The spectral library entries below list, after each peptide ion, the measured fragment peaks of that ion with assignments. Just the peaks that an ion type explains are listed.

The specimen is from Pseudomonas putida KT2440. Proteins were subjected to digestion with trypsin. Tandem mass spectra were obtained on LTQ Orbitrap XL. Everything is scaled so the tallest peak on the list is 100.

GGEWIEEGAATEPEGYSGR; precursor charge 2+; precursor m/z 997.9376
<peaks>
159.0912,38 "Imm-W"
319.1718,13 "y3+"
402.1775,20 "a4+"
430.1716,38 "b4+"
515.2588,9 "a5+"
539.2548,9 "y5+"
543.2557,10 "b5+"
765.3517,100 "y7+"
894.3934,19 "y8+"
995.4432,47 "y9+"
1066.4807,53 "y10+"
1137.5127,14 "y11+"
1194.5367,83 "y12+"
1323.5709,47 "y13+"
1452.6240,86 "y14+"
1565.7129,23 "y15+"
</peaks>
Est. probability: 0.99